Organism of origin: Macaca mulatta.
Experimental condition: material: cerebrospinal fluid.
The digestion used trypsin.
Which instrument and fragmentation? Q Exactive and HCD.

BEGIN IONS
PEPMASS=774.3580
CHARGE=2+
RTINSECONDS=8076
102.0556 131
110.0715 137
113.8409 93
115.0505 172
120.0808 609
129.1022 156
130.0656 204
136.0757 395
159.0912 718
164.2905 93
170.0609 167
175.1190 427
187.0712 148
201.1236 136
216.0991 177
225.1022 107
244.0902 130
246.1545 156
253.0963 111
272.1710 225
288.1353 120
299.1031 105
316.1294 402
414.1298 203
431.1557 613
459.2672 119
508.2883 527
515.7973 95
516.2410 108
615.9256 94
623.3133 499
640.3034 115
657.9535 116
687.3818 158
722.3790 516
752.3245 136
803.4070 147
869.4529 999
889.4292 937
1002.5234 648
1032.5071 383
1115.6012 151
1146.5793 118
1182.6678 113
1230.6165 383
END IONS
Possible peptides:
1. GGEGTNYFVDFSVR, probability 0.99
Elemental formula: C69H98N18O23 | Calculated mass: 1546.7052 Da | Share of listed intensity explained: 42% | Bonds covered: 8 of 13 | Protein: Histidine-rich glycoprotein (EGK_11809, G7MJ28) | Residues: 188-201 | Taxon: Macaca mulatta | Neutral mass: 1546.701 Da
Explained peaks:
y7 869.45
imm. F 120.08
y4 508.29
y6 722.38
y5 623.31
y1 175.12
imm. Y 136.08
y8 1032.51
a3 216.10
b2 115.05
GE internal 187.07
imm. E 102.06
b3 244.09